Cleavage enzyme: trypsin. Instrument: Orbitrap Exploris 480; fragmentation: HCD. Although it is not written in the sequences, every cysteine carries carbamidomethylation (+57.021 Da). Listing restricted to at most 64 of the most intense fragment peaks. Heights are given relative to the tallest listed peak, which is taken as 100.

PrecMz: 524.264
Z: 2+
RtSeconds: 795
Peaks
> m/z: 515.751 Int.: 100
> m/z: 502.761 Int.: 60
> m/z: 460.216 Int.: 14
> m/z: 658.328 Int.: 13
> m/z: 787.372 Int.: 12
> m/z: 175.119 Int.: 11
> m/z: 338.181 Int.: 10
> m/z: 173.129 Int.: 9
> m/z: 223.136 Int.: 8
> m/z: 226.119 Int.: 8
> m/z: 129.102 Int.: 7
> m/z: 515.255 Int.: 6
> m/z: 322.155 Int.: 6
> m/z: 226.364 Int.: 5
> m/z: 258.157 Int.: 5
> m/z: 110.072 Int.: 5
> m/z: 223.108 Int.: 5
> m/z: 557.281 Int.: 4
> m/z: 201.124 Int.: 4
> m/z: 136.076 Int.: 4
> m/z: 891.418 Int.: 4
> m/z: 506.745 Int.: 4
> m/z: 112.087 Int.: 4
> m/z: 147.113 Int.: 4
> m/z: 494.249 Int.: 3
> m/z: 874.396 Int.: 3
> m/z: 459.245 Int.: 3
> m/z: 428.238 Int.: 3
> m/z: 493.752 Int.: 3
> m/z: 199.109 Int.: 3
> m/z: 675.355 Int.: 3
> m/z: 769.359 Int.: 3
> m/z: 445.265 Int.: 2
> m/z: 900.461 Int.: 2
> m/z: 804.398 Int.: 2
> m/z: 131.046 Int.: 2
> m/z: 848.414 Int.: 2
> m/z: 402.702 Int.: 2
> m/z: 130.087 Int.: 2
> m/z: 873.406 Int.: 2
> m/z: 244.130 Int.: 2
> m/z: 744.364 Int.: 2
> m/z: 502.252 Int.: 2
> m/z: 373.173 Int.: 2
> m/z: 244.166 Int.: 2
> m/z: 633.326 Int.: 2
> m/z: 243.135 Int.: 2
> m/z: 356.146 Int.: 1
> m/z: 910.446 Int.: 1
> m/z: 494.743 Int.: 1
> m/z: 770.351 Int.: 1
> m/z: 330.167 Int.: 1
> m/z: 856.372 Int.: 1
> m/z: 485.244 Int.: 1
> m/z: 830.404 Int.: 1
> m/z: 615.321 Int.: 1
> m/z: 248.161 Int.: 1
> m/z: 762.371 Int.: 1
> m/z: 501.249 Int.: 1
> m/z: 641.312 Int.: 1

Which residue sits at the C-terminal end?
Residue: arginine (R).

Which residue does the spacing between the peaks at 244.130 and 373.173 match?
gap=129.043; residue=glutamate (E); residue mass=129.043

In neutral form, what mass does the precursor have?
Computed: 1046.513 Da. Method: (m/z − 1.00728) × 2.

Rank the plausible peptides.
[Carbamyl]-SLETENRR (prob. 90%)

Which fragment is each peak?
112.087 [Imm-R-NH3], 131.046 [b1], 175.119 [y1], 226.119 [b2-H2O], 243.135 [int. LE], 244.130 [b2], 338.181 [y5^2], 373.173 [b3], 402.702 [y6^2], 428.238 [y3-NH3], 445.265 [y3], 459.245 [y7^2], 515.255 [precursor-H2O^2], 515.751 [precursor-NH3^2], 557.281 [y4-NH3], 658.328 [y5-NH3], 675.355 [y5], 787.372 [y6-NH3], 804.398 [y6], 873.406 [b7], 900.461 [y7-NH3]

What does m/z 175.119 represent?
m/z 175.119: y1, the last residue (R), charge 1+.